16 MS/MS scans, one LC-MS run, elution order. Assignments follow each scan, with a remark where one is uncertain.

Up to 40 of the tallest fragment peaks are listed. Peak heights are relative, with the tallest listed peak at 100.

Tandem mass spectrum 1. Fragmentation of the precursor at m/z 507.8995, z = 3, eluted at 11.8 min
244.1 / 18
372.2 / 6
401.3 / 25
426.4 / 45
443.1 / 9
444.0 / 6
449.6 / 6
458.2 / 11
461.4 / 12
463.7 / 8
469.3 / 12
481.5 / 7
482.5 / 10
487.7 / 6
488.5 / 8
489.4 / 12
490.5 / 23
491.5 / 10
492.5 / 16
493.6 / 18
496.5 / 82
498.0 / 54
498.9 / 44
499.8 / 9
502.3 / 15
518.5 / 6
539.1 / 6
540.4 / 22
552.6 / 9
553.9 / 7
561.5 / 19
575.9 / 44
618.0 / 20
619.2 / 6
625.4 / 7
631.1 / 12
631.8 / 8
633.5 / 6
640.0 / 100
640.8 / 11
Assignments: y3 401.3 | y4 502.3 | y8^2 469.3 | y10^2 540.4 | y11^2 575.9 | y12^2 640.0 | b2 244.1 | b3 372.2 | b4 443.1 | b9^2 461.4 | b11^2 561.5
Call: DQQAAAAENVTPER + a sodium ion in place of a proton (+21.982 Da) (site open) (40%)

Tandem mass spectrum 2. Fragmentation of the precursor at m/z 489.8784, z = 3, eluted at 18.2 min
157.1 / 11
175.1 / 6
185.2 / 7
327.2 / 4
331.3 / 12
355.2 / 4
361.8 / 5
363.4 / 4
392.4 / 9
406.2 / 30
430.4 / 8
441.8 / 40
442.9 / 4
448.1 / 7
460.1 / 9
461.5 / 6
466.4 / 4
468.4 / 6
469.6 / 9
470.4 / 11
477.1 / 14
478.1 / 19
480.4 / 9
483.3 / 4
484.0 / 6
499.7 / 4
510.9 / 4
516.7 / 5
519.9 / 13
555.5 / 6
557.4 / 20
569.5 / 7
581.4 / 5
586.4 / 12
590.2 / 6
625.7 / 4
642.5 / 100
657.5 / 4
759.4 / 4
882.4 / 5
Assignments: y1 175.1 | y3 331.3 | y4 430.4 | y6 586.4 | y7 657.5 | b6^2 406.2 | b7 882.4 | b7^2 441.8 | b9^2 519.9 | y1-18 157.1 | y5-17 470.4
Call: C(+57.02)QEEPEAVGVVGR with a calcium ion in place of two protons (+37.947 Da); the site is not settled (90%)
From protein: Uncharacterized protein (Tb05.27M3.100, Q57Z82)
Residues: 103-115
Taxon: Trypanosoma brucei

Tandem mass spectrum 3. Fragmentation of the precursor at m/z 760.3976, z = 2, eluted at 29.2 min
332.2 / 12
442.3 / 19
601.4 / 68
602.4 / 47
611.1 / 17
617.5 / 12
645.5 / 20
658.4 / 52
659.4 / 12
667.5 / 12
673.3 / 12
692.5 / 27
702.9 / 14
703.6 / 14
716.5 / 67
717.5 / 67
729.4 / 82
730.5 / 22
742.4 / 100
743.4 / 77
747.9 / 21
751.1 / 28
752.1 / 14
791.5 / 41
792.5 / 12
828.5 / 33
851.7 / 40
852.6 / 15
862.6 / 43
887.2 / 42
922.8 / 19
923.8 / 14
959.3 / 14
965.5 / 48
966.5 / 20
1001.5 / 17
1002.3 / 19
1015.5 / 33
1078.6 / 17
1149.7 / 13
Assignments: y3 332.2 | y6 658.4 | y7 729.4 | y8 828.5 | y9 965.5 | y10 1078.6 | y11 1149.7 | y12^2 611.1 | y13^2 667.5 | y14^2 702.9 | b5 442.3 | b7 692.5 | b8 791.5 | b9 862.6 | y6 iso1 659.4 | y7 iso1 730.5 | b8 iso1 792.5 | y9 iso1 966.5
Call: N(+0.98)ALAAIHVAPNDANK (98%)
From protein: RESC1/2 CYTH-like domain-containing protein (28H13.250, Q586X1)
Residues: 204-218
Taxon: Trypanosoma brucei
Order not shown by the fragments: P10-D12, A13-K15

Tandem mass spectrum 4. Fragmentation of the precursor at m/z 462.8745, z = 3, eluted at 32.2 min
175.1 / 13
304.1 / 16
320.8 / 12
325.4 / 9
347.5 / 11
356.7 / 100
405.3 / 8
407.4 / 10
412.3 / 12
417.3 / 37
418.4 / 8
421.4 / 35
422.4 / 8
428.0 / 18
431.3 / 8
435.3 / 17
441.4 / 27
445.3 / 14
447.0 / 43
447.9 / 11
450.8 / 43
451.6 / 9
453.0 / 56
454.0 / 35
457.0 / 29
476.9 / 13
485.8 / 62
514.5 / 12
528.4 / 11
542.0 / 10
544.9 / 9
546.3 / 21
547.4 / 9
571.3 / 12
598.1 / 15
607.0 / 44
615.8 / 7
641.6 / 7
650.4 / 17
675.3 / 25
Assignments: y2 304.1 | y3 417.3 | y4 546.3 | y5 675.3 | y9^2 571.3 | y11^2 650.4 | b7^2 356.7 | b8^2 421.4 | b9^2 485.8 | b8-18^2 412.3 | y1 or b2 175.1 | y10^2 or b11^2 607.0 | precursor-18^3 457.0 | y3 iso1 418.4 | y4 iso1 547.4
Call: SSALSLDEEIER with a calcium ion in place of two protons (+37.947 Da); the site is not settled (90%)
From protein: 3-hydroxyacyl-CoA dehydrogenase C-terminal domain-containing protein (Tb10.70.3190, Q38BJ2)
Residues: 331-342
Taxon: Trypanosoma brucei

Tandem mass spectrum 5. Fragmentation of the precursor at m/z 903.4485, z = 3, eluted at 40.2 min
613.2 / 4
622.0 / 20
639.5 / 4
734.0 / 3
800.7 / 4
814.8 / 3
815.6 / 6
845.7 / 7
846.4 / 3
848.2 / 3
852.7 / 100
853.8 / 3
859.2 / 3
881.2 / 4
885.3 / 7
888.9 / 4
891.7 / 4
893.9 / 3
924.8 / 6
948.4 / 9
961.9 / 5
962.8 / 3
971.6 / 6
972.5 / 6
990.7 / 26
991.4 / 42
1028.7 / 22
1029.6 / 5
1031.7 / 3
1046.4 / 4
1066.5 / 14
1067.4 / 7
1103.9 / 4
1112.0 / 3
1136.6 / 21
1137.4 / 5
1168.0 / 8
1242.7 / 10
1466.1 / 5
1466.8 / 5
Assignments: none made
Call: unassigned

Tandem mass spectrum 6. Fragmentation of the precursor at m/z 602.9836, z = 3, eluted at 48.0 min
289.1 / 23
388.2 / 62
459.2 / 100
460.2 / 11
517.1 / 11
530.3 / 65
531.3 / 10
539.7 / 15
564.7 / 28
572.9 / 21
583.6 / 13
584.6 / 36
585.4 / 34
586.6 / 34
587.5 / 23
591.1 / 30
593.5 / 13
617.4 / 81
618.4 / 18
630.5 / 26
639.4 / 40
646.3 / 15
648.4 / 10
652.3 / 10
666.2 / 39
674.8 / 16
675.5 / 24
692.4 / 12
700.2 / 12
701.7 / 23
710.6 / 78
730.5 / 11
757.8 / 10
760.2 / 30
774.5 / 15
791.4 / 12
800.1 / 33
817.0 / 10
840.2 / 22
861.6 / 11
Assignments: y2 289.1 | y3 388.2 | y4 459.2 | y5 530.3 | y6 617.4 | y7 730.5 | y16^2 840.2 | b12^2 639.4 | b13^2 674.8 | b14^2 710.6 | b15^2 760.2 | b16^2 817.0 | b12-18^2 630.5 | y4 iso1 460.2 | y5 iso1 531.3 | y6 iso1 618.4
Call: KFN(+0.98)GNIVSSELSAAVNR (80%) or KFNGN(+0.98)IVSSELSAAVNR (15%)
From protein: Mitochondrial SSU ribosomal protein (Tb11.02.0130, Q386Q7)
Residues: 103-119
Taxon: Trypanosoma brucei

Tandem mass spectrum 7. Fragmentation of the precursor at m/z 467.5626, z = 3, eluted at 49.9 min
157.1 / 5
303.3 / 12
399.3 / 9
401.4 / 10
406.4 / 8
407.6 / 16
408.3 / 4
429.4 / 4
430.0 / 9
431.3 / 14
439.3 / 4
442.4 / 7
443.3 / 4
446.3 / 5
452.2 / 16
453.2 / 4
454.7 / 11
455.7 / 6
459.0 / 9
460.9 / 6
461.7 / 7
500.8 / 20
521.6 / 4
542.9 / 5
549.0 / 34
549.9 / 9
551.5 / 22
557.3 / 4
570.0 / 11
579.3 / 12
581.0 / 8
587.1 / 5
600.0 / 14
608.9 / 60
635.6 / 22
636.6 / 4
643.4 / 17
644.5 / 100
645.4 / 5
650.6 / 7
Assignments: y3 401.4 | y9^2 551.5 | y10^2 608.9 | y11^2 644.5 | b7^2 407.6 | b9^2 500.8 | b10^2 557.3 | precursor-18^3 461.7
Call: IADAYLEADILR with a calcium ion in place of two protons (+37.947 Da); the site is not settled (40%)

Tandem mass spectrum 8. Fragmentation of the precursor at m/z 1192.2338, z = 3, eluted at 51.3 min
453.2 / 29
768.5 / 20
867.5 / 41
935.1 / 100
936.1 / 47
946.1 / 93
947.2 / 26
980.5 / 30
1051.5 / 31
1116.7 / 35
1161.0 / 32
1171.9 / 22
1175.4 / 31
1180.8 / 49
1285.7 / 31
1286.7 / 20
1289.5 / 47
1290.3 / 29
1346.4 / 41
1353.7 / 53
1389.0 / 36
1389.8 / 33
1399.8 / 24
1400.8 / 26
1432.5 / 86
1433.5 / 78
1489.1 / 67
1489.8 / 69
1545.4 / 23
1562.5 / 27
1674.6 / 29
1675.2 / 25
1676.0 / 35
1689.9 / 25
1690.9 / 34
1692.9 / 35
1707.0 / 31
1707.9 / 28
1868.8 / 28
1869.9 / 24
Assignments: y3 453.2 | y6 768.5 | y7 867.5 | y8 980.5 | y9 1051.5 | y11 1285.7 | y12 1399.8 | y16 1868.8 | y16^2 935.1 | y25^2 1389.0 | y26^2 1432.5 | y27^2 1489.1 | y28^2 1545.4 | y30^2 1674.6 | y30^3 1116.7 | b16 1707.0 | b16-17 1689.9 | y11 iso1 1286.7 | y12 iso1 1400.8 | b16 iso1 1707.9 | y16 iso1 1869.9
Call: QVEEILSAEQQASATVPQEDNPHAIVVTDYDR and a sodium ion in place of a proton (+21.982 Da), position not fixed by the fragments (40%)

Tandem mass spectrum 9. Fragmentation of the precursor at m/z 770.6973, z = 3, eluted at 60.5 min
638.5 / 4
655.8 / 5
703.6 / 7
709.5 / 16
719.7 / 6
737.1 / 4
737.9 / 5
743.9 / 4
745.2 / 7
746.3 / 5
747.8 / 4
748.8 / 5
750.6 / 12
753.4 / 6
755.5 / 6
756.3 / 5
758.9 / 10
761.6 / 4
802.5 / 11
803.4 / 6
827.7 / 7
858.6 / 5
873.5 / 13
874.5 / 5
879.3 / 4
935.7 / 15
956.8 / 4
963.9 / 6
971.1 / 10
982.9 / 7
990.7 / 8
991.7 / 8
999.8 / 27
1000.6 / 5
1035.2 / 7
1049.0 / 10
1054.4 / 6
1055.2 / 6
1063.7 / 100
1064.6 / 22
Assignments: none made
Call: unidentified

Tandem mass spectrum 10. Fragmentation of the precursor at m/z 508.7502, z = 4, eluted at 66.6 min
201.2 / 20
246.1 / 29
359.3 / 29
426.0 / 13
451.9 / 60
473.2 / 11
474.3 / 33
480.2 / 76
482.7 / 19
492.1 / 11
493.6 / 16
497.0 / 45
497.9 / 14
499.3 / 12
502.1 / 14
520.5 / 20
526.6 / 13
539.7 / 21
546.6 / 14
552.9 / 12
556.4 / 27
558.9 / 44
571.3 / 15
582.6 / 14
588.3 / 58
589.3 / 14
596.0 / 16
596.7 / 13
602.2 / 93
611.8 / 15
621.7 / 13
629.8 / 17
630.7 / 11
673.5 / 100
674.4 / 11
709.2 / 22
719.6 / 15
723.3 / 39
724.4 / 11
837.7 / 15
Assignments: none made
Call: no peptide assigned

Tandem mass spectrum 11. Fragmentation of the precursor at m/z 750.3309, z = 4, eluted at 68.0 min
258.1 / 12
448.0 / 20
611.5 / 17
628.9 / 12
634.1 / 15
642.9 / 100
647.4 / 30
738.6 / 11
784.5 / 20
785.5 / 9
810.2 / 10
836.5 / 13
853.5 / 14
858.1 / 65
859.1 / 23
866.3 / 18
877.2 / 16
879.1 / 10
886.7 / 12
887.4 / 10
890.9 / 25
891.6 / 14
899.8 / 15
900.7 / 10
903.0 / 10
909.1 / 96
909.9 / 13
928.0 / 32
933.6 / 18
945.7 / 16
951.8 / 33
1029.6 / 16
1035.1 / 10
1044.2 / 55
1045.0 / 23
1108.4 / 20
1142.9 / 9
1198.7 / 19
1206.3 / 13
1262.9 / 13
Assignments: y5 647.4 | y6 784.5 | y21^3 890.9 | y22^3 933.6 | b15^2 886.7 | b17^2 1044.2 | y2-17 258.1 | b17-18^2 1035.1 | y10^2 or b10^2 642.9 | y14^2 or b14^2 858.1 | y17^2 or b18^2 1108.4 | y6 iso1 785.5
Call: SLQLSESWWEPLGYGWEQHNEEQK, carrying a potassium ion in place of a proton (+37.956 Da) at an undetermined site (40%)

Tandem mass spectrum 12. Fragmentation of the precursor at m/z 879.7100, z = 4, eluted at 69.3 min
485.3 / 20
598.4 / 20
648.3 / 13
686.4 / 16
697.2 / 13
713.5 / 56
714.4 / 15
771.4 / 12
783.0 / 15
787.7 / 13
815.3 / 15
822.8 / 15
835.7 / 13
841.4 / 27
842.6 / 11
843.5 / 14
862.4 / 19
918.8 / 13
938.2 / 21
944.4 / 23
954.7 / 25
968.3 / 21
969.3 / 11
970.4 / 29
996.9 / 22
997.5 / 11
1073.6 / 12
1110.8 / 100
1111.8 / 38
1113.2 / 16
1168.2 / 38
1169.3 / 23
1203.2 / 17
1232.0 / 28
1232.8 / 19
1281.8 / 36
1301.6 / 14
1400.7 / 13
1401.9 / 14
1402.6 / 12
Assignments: y7 713.5 | y9 954.7 | y11 1110.8 | b12^2 648.3 | b14^2 771.4 | b16^2 918.8 | b17^2 968.3 | b22^2 1232.0 | b23^2 1281.8 | y5-18 485.3 | b19-18^2 1073.6 | b11^2 or y6-18 598.4 | y8 or y16^2 841.4 | b25^2 or y26^2 1402.6 | y7 iso1 714.4
Call: LEEAIRPTTALVSC(+57.02)MYVNN(+0.98)EIGVIQPIGEIGK (20%) or LEEAIRPTTALVSC(+57.02)MYVN(+0.98)NEIGVIQPIGEIGK (15%)

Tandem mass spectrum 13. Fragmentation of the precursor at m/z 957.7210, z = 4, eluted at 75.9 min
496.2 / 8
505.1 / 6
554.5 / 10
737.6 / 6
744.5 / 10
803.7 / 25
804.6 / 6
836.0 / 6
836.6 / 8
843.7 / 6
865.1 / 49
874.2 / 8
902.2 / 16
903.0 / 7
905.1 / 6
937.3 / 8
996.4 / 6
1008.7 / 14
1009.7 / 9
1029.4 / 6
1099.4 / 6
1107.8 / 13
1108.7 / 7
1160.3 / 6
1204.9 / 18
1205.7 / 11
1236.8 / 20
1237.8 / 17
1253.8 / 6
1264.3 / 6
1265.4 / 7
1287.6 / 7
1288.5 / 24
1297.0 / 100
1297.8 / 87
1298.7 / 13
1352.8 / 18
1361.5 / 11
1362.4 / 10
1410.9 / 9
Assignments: y6 744.5 | y7 843.7 | y21^2 1204.9 | y21^3 803.7 | y23^2 1297.0 | y23^3 865.1 | y25^2 1410.9 | b6 737.6 | b7 836.6 | b9 1008.7 | b9^2 505.1 | b10 1107.8 | b10^2 554.5 | b11 1236.8 | y23-18^2 1287.6 | y24^2 or y11 1361.5 | b9 iso1 1009.7 | b10 iso1 1108.7 | b11 iso1 1237.8
Call: LRPLQEVTAVEPSPGMMEIGTMVLHDDVPNVTWK, carrying a potassium ion in place of a proton (+37.956 Da) at an undetermined site (40%)

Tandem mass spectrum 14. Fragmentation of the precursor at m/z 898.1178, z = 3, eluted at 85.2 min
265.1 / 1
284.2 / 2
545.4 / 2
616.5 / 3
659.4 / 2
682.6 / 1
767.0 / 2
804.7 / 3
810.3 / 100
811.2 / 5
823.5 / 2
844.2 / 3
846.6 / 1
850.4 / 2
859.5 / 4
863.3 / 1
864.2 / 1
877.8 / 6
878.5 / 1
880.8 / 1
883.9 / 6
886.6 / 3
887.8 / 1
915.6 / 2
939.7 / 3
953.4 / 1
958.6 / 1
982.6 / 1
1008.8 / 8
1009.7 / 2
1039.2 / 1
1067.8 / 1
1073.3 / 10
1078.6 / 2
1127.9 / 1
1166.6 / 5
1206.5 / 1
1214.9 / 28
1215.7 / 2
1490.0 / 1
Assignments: y4 545.4 | y5 616.5 | y8 939.7 | y14^2 823.5 | y16^2 915.6 | y17^2 1008.8 | y18^2 1073.3 | y19^2 1166.6 | y20^2 1214.9 | b14^2 877.8 | b5-18 659.4
Call: YTPWEWIAIQEADQPLIAEQIR and a sodium ion in place of a proton (+21.982 Da), position not fixed by the fragments (90%)
From protein: Uncharacterized protein (30M24.380, Q586P5)
Residues: 1042-1063
Taxon: Trypanosoma brucei

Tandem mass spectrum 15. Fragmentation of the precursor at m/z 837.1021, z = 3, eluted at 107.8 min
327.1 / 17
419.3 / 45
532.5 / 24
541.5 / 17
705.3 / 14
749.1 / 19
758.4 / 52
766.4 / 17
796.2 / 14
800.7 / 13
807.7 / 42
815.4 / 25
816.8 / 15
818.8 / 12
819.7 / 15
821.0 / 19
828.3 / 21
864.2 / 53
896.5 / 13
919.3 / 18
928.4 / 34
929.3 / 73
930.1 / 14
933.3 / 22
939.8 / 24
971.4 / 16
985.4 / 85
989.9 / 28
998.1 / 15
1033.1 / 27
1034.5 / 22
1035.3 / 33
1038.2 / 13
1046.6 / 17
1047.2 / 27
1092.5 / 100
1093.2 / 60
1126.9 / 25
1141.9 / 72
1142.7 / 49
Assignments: y3 419.3 | y4 532.5 | y13^2 807.7 | y14^2 864.2 | y15^2 928.4 | y16^2 985.4 | y17^2 1034.5 | y18^2 1092.5 | y19^2 1141.9 | b3 327.1 | b8 896.5 | b16^2 933.3 | b17^2 989.9 | b7-17 766.4
Call: NLVDVLELPMETC(+57.02)LSQLLPFR plus a sodium ion in place of a proton (+21.982 Da), site not determined (90%)
From protein: Uncharacterized protein (Tb04.2H8.690, Q583Y4)
Residues: 197-217
Taxon: Trypanosoma brucei

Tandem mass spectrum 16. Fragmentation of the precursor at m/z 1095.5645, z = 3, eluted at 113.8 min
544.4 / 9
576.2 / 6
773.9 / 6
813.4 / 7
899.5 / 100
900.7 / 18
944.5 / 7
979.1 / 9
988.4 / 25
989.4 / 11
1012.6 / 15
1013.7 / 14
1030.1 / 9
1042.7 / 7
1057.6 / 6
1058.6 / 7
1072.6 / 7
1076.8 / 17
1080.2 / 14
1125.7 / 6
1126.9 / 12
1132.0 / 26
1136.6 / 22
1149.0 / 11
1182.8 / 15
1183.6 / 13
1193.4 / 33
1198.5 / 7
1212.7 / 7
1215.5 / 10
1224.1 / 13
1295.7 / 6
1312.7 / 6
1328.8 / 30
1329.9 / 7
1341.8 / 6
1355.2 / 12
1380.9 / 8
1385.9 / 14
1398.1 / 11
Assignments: y6 576.2 | y9 899.5 | y10 1012.6 | y11 1125.7 | y12 1182.8 | y22^2 1149.0 | b9 988.4 | b11 1215.5 | b12 1328.8 | b13 1385.9 | b20^2 1080.2 | b21^2 1136.6 | b22^2 1193.4 | b25^2 1355.2 | b19-18^2 1042.7 | y9 iso1 900.7 | b9 iso1 989.4 | y12 iso1 1183.6 | b12 iso1 1329.9
Call: C(+57.02)GDDEQLAVNLLGPYLLTEGLLPLIAESGGR isolated at M+1 (85%)
From protein: Short-chain dehydrogenase, putative (Tb08.11J15.120, Q57YP3)
Residues: 245-275
Taxon: Trypanosoma brucei
Order not shown by the fragments: C1-V9, N10-L11, P14-E19, P23-I25, A26-R31

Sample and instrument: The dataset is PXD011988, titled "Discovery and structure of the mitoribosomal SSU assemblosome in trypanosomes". organism=Trypanosoma brucei brucei TREU927. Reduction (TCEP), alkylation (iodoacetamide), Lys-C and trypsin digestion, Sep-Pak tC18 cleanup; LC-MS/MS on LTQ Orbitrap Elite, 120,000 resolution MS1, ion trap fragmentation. Digestion enzyme: trypsin. The instrument in this experiment was LTQ Orbitrap Elite. Fragments were measured at unit resolution, so match them within 0.5 m/z.